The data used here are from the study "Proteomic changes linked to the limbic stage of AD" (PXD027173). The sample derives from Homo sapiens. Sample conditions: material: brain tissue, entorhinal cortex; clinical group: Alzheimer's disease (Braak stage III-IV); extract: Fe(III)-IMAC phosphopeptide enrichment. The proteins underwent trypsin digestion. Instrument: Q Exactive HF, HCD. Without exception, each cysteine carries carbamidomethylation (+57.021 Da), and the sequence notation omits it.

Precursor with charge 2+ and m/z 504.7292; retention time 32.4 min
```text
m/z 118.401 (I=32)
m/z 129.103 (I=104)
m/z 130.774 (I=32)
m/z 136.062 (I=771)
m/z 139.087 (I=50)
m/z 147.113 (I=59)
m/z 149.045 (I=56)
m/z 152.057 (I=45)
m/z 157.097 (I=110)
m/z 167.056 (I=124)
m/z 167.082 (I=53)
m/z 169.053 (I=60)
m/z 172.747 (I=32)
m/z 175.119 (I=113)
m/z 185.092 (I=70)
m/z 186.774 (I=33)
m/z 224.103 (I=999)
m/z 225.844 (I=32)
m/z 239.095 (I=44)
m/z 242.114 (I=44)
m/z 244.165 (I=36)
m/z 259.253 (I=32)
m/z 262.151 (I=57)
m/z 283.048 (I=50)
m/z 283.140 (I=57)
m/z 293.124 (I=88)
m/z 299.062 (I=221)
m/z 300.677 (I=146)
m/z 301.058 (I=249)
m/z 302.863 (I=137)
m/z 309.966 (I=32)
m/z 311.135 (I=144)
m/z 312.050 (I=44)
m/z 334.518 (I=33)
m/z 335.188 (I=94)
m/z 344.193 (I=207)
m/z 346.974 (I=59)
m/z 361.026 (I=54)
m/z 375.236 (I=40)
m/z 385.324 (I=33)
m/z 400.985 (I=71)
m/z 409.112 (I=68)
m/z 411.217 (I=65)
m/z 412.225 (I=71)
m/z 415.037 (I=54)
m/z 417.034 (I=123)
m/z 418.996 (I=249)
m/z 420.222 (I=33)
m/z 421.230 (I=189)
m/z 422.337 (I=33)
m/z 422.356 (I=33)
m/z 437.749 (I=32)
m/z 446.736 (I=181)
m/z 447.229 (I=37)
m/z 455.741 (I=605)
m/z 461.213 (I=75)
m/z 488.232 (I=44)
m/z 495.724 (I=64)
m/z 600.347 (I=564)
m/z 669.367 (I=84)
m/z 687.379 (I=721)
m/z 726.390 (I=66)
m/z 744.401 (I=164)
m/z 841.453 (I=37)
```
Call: S[+79.9663]PGSPQLSR
Est. probability: 0.99
Mods: phosphorylation on S1
Formula: C38H66N13O17P
Monoisotopic mass: 1007.4437 Da
Precursor error: +0.1 ppm
Matched intensity: 56%
Bonds covered: 7 of 8
Precursor neutral mass: 1007.444 Da
Residues whose order the peaks leave open: P5-Q6
Ion assignments:
157.097	int. SP-CO
167.082	b2-H3PO4+
175.119	y1+
185.092	int. SP
224.103	b3-H3PO4+
242.114	int. PGS
262.151	y2+
300.677	y5++
311.135	b4-H3PO4+
335.188	y6-H2O++
344.193	y6++
375.236	y3+
409.112	b4+
412.225	y8-H2O++
421.230	y8++
455.741	parent-H3PO4++
495.724	parent-H2O++
600.347	y5+
669.367	y6-H2O+
687.379	y6+
726.390	y7-H2O+
744.401	y7+
841.453	y8+